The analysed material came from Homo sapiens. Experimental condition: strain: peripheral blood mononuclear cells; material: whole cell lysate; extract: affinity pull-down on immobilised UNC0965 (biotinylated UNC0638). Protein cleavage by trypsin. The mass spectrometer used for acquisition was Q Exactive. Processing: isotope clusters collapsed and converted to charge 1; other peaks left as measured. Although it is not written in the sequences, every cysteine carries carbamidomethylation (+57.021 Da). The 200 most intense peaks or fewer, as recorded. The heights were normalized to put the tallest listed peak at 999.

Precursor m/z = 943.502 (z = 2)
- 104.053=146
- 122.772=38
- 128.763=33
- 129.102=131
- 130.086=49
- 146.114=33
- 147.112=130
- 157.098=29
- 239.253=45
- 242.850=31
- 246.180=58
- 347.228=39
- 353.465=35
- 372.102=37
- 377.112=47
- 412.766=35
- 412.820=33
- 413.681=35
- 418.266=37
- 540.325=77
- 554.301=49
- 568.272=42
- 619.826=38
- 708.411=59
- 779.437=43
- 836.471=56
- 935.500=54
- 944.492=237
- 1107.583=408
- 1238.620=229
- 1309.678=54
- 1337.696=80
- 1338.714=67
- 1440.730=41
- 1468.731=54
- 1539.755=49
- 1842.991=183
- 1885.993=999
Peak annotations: {"104.053": "imm(M)", "129.102": "a1", "130.086": "y1-17", "147.112": "y1", "157.098": "b1", "246.180": "y2", "347.228": "y3", "418.266": "y4", "540.325": "b4", "554.301": "b11(2+)", "619.826": "b12(2+)", "708.411": "b6", "779.437": "b7", "836.471": "b8", "1107.583": "b11", "1238.620": "b12", "1337.696": "b13", "1468.731": "b14", "1539.755": "b15", "1885.993": "precursor"}
Candidate: (carb)-LNRLPAAGVGDMVMATVK (0.70) or anything else (0.30)
Observed mass: 1884.989 Da